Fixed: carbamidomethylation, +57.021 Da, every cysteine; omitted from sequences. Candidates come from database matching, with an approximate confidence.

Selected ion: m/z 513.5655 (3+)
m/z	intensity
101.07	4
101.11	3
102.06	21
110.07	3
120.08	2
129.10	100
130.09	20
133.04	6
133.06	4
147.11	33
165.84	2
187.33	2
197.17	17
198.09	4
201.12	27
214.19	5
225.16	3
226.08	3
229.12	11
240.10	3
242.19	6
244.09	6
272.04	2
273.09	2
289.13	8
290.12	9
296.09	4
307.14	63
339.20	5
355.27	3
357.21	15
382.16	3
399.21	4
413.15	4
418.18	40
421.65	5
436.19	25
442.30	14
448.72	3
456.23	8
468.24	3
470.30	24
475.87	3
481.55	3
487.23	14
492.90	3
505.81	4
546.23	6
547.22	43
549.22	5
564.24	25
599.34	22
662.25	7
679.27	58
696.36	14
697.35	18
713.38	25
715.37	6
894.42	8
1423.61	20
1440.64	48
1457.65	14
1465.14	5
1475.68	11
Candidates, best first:
- KIDIENM(ox)DQECK 99%
Mods: oxidation on M7 | Chemical formula: C61H103N17O25S2 | Monoisotopic mass: 1537.6752 Da | Bonds covered: 10 of 11 | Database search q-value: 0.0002 | Neutral mass: 1537.675 Da | Residues the ladder does not order: K1-I2
Explained peaks: y1-H2O at 129.10; y2 at 307.14; y5 at 679.27; y4-NH3 at 547.22; y3-H2O at 418.18; y1 at 147.11; int ID-CO at 201.12; y3 at 436.19; b6 at 713.38; y4 at 564.24; b4 at 470.30; b5 at 599.34; imm E at 102.06; y1-NH3 at 130.09; b3 at 357.21; a4 at 442.30; b6-NH3 at 696.36; int ID at 229.12; y2-NH3 at 290.12; y2-H2O at 289.13; y5-NH3 at 662.25; int EN at 244.09; b2 at 242.19; y4-H2O at 546.23; imm C(cam) at 133.04; a2 at 214.19; b3-H2O at 339.20; imm Q at 101.07; a1 at 101.11; int EN-H2O at 226.08; b2-NH3 at 225.16

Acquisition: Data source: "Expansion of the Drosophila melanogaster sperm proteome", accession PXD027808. The sample material stems from Drosophila melanogaster. Proteomic analysis of sperm isolated from seminal vesicles of Drosophila melanogaster males to expand the sperm proteome. Sperm came from 7-day-old virgin and mated males, about 300 males pooled per replicate, with two biological replicates per condition planned. Peptides were produced with trypsin as the protease. The spectra were recorded on Q Exactive.